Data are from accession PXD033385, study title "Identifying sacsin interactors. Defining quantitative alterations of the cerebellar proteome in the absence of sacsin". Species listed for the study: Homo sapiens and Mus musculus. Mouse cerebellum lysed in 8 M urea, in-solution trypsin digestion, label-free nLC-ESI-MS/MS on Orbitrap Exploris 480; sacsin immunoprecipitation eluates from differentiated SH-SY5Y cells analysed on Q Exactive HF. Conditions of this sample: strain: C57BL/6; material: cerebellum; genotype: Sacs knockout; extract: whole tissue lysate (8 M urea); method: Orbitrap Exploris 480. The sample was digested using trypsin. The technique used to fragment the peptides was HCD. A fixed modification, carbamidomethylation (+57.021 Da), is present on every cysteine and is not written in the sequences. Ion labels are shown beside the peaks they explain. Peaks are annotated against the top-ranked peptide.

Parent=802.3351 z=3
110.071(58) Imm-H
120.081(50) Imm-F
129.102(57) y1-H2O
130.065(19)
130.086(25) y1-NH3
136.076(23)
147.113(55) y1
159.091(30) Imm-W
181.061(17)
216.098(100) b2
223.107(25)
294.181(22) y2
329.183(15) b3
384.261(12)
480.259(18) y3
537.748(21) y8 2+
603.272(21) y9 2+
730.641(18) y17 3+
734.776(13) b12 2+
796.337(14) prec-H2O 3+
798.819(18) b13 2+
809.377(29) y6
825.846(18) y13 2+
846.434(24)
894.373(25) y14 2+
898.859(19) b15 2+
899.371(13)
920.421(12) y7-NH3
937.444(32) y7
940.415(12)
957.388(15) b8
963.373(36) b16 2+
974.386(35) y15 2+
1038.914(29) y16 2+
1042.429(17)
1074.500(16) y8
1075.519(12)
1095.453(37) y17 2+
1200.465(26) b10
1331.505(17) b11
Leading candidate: SQLECHSDQN(+0.98)MHQAEEWFK
Confidence: 0.80
Close rivals: SQLECHSDQ(+0.98)NMHQAEEWFK (0.20)
Source protein: Neurofilament medium polypeptide (Nefm, P08553)
Location: 273-291
Precursor neutral mass: 2403.983 Da